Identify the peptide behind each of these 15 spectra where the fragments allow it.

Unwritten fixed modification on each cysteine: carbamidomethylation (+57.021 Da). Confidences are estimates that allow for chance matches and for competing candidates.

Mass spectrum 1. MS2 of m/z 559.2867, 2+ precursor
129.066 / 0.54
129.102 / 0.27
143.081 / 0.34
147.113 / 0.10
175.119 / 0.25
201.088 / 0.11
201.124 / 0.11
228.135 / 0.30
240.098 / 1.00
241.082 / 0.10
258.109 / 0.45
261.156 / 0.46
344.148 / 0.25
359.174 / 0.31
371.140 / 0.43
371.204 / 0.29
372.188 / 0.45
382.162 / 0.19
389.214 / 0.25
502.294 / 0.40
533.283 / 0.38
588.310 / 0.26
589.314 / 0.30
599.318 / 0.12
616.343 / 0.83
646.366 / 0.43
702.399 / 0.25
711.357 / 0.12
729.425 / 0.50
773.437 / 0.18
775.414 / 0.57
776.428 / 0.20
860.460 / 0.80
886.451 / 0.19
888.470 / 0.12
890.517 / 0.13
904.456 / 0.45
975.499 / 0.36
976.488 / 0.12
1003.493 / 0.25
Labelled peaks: y1 +R = 175.119, y4 +TWA = 533.283, y5 +L = 646.366, y6 +E = 775.414, y7 +E = 904.456, y8 +A = 975.499, b2 +AA = 143.081, y7-H2O = 886.451, int TWA = 359.174
Shortlist:
1. AAAEELTWAR, 95%
Mods: none

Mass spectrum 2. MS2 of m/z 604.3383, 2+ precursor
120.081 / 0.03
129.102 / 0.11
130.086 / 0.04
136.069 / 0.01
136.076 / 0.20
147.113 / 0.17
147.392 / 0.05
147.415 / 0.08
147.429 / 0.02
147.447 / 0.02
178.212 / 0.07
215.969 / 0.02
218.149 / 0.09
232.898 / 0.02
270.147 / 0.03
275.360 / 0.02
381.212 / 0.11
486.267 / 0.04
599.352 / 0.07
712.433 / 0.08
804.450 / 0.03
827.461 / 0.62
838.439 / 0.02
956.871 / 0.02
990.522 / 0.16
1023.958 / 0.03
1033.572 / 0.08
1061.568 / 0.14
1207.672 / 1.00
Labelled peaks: y1 +K = 147.113, y2 +A = 218.149, y3 +Y = 381.212, b4 = 486.267, b5 +L = 599.352, b6 +L = 712.433, b7 +D = 827.461, b8 +Y = 990.522, b9 +A = 1061.568, y1-H2O = 129.102, y1-NH3 = 130.086, a9 = 1033.572, p = 1207.672, imm(Y) = 136.076
Shortlist:
1. RVTELLDYAK, 95%
Mods: none
From protein: Centromere protein I-like (LOC113493137, A0A7E5VES4)
Position in protein: 158-167

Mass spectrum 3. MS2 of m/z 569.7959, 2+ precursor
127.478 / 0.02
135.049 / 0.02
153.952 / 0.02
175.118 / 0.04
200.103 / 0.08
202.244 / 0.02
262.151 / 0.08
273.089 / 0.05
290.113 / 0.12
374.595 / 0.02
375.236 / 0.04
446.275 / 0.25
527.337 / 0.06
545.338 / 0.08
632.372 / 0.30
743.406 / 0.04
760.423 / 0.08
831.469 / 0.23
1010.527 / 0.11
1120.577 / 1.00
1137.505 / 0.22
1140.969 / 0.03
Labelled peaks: no assignments
Shortlist: unidentified

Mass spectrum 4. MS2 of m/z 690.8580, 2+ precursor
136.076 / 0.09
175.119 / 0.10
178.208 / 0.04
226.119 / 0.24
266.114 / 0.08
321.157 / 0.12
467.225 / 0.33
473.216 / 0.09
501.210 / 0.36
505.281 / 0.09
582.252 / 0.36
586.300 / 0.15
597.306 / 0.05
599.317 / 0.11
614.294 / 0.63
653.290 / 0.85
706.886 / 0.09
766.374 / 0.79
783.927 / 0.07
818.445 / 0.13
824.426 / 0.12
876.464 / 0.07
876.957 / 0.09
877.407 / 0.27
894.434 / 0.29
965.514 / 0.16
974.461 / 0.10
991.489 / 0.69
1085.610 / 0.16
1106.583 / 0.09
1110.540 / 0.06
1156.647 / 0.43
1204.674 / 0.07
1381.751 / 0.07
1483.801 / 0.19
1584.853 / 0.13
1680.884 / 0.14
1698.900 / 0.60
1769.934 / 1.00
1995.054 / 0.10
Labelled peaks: no assignments
Shortlist: unknown

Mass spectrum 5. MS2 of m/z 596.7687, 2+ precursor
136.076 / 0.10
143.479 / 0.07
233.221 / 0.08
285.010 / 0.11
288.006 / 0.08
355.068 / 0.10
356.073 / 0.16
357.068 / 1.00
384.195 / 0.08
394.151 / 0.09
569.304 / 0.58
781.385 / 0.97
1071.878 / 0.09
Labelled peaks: y7 = 781.385, b3-H2O = 394.151, imm(Y) = 136.076
Shortlist:
1. M(+15.99)TYYASGEVR, 60%
2. other, 40%

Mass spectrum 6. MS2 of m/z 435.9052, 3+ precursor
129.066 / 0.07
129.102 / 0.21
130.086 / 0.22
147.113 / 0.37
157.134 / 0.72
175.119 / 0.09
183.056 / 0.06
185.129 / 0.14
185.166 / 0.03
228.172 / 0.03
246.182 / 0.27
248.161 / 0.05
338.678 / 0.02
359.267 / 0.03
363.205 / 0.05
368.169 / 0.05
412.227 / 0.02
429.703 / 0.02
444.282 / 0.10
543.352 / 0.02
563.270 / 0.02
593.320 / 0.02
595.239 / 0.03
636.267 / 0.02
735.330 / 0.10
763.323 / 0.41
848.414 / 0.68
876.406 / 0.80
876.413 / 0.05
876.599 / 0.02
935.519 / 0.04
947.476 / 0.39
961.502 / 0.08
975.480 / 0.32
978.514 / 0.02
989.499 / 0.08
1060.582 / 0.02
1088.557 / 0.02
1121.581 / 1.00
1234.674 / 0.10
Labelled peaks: no assignments
Shortlist: unknown

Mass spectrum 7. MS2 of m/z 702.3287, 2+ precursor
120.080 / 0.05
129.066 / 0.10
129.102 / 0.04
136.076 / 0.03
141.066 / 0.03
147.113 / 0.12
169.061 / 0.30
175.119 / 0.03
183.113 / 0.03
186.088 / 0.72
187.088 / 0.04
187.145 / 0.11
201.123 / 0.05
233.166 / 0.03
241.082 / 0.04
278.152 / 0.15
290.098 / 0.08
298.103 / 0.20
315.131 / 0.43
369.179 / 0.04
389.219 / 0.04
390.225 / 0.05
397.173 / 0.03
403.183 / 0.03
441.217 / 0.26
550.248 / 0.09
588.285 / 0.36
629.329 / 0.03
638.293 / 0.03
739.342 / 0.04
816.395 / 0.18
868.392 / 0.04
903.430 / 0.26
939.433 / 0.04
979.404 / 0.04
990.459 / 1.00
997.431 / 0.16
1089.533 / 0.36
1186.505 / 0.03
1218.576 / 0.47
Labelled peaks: no assignments
Shortlist: no peptide assigned

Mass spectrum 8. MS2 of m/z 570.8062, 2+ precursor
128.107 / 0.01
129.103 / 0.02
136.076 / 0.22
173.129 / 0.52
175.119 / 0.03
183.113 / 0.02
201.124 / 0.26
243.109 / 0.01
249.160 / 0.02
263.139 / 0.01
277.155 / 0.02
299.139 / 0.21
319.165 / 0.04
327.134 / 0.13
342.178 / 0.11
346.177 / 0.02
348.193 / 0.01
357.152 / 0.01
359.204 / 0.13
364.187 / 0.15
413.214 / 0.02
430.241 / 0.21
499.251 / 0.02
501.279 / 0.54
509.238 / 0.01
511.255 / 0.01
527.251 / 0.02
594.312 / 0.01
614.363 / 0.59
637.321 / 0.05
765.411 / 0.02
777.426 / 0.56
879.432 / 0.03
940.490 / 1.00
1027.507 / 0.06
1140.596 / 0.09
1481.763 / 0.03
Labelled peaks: y1 +R = 175.119, y3 +PS = 359.204, y4 +A = 430.241, y5 +A = 501.279, y6 +L = 614.363, y7 +Y = 777.426, y8 +Y = 940.490, b2 +TV = 201.124, b3 +Y = 364.187, b4 +Y = 527.251, y3-NH3 = 342.178, y4-NH3 = 413.214, b2-H2O = 183.113, b3-H2O = 346.177, b4-H2O = 509.238, a2 = 173.129, int YL-CO = 249.160, int VY = 263.139, int YL = 277.155, int YY-CO = 299.139, int YY = 327.134, int YLA = 348.193, int YYLA = 511.255, imm(Y) = 136.076
Shortlist:
1. TVYYLAAPSR, 60%
2. SIYYLAAPSR, 40%
The fragments do not clearly separate these candidates.

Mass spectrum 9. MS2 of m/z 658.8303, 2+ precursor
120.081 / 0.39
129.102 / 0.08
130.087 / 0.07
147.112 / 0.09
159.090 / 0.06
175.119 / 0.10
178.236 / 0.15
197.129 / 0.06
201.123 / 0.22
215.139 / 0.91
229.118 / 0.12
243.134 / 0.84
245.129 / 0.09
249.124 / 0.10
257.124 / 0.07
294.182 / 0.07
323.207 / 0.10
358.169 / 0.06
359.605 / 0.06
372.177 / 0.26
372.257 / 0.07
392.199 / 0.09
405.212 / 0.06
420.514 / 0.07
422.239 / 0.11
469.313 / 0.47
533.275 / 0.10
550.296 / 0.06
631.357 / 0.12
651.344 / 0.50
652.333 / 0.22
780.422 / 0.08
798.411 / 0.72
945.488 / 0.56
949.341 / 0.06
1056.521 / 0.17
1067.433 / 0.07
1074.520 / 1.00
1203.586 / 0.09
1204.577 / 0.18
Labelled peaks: y1 +K = 147.112, y2 +F = 294.182, y3 +Q = 422.239, y4 +Q = 550.296, y5 +T = 651.344, y6 +F = 798.411, y7 +F = 945.488, y8 +E = 1074.520, y9 +E = 1203.586, b2 +LE = 243.134, b3 +E = 372.177, y1-H2O = 129.102, y1-NH3 = 130.087, y3-NH3 = 405.212, y4-NH3 = 533.275, y8-H2O = 1056.521, a2 = 215.139, int FT = 249.124, int QQ = 257.124, int TQQ = 358.169, imm(F) = 120.081
Shortlist:
1. LEEFFTQQFK, 99%
Mods: none

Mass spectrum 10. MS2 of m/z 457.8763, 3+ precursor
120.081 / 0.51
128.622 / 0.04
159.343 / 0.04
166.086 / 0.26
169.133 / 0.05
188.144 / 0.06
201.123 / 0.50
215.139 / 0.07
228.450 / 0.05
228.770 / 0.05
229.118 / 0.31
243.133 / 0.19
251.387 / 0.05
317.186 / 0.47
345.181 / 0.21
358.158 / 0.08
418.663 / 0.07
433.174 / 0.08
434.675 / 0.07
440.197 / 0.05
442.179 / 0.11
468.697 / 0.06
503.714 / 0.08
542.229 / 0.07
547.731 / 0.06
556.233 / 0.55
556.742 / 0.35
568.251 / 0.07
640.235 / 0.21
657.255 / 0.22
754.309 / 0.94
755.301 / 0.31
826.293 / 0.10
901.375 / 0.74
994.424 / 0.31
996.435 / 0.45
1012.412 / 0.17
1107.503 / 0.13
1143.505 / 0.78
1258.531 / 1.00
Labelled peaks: no assignments
Shortlist: not identified

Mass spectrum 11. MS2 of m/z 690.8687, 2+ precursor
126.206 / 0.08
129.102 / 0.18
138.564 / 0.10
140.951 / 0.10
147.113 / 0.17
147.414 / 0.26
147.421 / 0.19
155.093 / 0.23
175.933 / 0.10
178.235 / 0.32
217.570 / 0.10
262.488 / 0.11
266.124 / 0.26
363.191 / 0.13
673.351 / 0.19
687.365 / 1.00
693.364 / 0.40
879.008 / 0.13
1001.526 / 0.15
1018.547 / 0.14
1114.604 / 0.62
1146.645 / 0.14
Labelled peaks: no assignments
Shortlist: unidentified

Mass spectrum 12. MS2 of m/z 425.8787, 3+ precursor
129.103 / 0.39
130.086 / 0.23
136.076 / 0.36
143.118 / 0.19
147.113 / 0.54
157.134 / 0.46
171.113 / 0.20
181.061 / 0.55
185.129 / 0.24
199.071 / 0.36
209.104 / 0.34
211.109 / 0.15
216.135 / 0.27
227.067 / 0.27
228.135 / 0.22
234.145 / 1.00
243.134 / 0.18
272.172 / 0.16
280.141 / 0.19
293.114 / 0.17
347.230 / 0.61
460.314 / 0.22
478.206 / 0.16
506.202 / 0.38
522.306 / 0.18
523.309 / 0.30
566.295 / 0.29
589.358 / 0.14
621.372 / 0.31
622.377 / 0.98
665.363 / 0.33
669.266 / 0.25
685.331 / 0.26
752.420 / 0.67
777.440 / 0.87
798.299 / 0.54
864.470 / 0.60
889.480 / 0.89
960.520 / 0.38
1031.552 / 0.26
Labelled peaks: y1 +K = 147.113, y2 +S = 234.145, y3 +L = 347.230, y4 +I = 460.314, y5 +E = 589.358, y6 +Y = 752.420, y7 +H = 889.480, y8 +A = 960.520, y9 +A = 1031.552, y1-H2O = 129.103, y1-NH3 = 130.086, y2-H2O = 216.135, b2-H2O = 227.067, b5-H2O = 506.202, b6-H2O = 669.266, int AH = 209.104, int EI = 243.134, int AAH = 280.141, int YE = 293.114, imm(Y) = 136.076
Shortlist:
1. EDAAHYEILSK, 99%
Mods: none
From protein: N-alpha-acetyltransferase 40 (LOC113498728, A0A7E5W2C7)
Position in protein: 205-215

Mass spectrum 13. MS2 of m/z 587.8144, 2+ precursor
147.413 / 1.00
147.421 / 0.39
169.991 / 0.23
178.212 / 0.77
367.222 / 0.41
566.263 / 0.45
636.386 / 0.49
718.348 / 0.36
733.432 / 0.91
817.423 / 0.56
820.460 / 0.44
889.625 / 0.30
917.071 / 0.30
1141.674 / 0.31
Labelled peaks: y6 = 636.386, y7 +P = 733.432, y7²⁺ = 367.222, y8 +S = 820.460
Shortlist:
1. AAPDSPPAVPPR, 90%
Mods: none
From protein: GTPase-activating protein (LOC113492784, A0A7E5VDD8)
Position in protein: 1110-1121

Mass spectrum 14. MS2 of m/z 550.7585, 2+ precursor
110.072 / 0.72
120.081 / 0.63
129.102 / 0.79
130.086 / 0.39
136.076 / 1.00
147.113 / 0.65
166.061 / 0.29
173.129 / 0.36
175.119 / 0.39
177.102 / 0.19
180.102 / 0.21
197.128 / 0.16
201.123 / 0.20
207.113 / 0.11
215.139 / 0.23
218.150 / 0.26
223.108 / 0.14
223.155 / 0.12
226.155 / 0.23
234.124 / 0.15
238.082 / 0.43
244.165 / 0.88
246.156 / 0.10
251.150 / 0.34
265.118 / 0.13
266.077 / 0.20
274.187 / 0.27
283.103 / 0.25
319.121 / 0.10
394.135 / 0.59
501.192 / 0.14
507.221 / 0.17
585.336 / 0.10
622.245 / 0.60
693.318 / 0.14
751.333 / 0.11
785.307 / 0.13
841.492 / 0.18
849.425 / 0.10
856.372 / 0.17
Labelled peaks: no assignments
Shortlist: unassigned

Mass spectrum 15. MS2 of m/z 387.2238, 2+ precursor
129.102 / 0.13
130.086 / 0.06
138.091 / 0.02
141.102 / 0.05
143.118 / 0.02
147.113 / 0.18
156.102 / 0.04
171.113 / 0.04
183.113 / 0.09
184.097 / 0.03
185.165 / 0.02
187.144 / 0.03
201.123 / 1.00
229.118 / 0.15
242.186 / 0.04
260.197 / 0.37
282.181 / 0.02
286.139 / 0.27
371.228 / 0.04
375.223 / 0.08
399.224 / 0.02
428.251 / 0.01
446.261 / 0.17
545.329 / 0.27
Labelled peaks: y1 +K = 147.113, y2 +L = 260.197, y3 +D = 375.223, y4 +A = 446.261, y5 +V = 545.329, b2 +DL = 229.118, b4 +VA = 399.224, y1-H2O = 129.102, y1-NH3 = 130.086, y2-H2O = 242.186, y4-H2O = 428.251, a2 = 201.123, a4 = 371.228, int VA-CO = 143.118, int VA = 171.113, int VAD = 286.139
Shortlist:
1. DLVADLK, 90%
Mods: none

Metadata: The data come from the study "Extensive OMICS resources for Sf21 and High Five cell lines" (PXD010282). The study's record names Spodoptera frugiperda and Trichoplusia ni. Proteins were proteolysed with trypsin. Peaks come from MaxQuant's processed lists, in which most multiply charged fragments are given as 1+.